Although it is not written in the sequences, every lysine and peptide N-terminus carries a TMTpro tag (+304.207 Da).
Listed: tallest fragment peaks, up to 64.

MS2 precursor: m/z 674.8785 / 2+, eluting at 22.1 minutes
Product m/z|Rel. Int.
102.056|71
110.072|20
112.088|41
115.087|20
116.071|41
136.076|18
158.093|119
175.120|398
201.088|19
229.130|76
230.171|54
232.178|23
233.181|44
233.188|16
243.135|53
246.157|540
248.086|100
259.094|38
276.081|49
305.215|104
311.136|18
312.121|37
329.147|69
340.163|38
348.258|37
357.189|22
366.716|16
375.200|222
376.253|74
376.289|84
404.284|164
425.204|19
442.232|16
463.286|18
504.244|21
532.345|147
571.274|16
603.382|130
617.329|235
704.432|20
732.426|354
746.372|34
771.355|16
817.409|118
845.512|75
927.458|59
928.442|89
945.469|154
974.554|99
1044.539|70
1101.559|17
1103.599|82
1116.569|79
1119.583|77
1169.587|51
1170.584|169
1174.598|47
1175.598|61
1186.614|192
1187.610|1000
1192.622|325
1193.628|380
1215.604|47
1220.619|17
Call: VQAELEEAR (confidence 99%)
Mods: only the fixed ones; Theoretical neutral mass: 1347.7319 Da; Precursor mass error: +7.8 ppm; Bond coverage: 8 of 8; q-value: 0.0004; Taxon: Mus musculus; Neutral mass: 1347.742 Da; Order not shown by the fragments: none
Peak labels: y2 = 246.157; y1 = 175.120; b4 = 732.426; y5 = 617.329; y3 = 375.200; b1 = 404.284; y8 = 945.469; b2 = 532.345; b3 = 603.382; y1-NH3 = 158.093; y7 = 817.409; intact tag = 305.215; b6 = 974.554; y8-NH3 = 928.442; a1 = 376.289; b7 = 1103.599; y2-NH3 = 229.130; b5 = 845.512; imm E = 102.056; QAE internal = 329.147; y8-H2O = 927.458; EL internal = 243.135; imm R-NH3 = 112.088; EE internal = 259.094; y6 = 746.372; y3-H2O = 357.189; y4 = 504.244; a4 = 704.432; AE internal = 201.088; QAE-H2O internal = 311.136; QAEL internal = 442.232

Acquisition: The analysed material came from Mus musculus. Sample conditions: run type: fraction series; material: white adipose tissue; fraction: basic pH reverse phase fraction 12. Digestion of the proteins employed trypsin. Spectra from Q Exactive HF, fragmentation method HCD.